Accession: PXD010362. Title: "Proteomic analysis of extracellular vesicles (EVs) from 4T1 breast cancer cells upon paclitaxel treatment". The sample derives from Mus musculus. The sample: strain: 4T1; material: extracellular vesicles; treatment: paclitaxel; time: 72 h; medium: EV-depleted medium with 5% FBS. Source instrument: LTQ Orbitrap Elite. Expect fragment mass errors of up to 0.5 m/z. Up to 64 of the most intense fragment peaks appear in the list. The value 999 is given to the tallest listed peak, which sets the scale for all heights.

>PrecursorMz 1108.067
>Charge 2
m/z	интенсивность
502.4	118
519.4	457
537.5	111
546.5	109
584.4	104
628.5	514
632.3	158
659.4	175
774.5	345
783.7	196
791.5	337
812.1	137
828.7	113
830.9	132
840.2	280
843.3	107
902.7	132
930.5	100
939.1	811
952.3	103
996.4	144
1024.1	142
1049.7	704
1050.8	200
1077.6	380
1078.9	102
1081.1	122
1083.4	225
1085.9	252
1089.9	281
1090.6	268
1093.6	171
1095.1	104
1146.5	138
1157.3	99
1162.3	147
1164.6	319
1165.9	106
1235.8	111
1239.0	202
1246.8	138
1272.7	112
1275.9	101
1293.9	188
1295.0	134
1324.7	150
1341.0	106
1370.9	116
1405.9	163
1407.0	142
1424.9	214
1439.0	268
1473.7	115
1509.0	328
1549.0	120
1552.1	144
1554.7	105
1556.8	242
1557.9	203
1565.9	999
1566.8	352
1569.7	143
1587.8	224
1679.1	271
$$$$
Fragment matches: 546.5 y5, 659.4 y6 +L, 774.5 y7 +D, 902.7 y8 +K, 1049.7 y9 +F, 1164.6 y10 +D, 1293.9 y11 +E, 1509.0 y13 +SQ, 1565.9 y14 +G, 783.7 y14^2, 1679.1 y15 +L, 840.2 y15^2, 939.1 y17^2 +PT, 996.4 y18^2 +N, 537.5 b5, 1556.8 b14, 1275.9 y11-H2O, 1549.0 y14-NH3, 519.4 b5-H2O, 1424.9 b13-NH3, 1050.8 y9 isotope, 1295.0 y11 isotope, 1557.9 b14 isotope, 1566.8 y14 isotope
ID: (-nh3)-QINPTLGSQEDFKDLLQSAK - confident
PTMs: ammonia loss on the N-terminus
Calculated monoisotopic mass: 2214.1168 Da
Explained intensity: 52%
Protein match: Amino acid transporter heavy chain SLC3A2 (Slc3a2, P10852)
Residues: 172-191
Taxon: Mus musculus
Observed mass: 2214.119 Da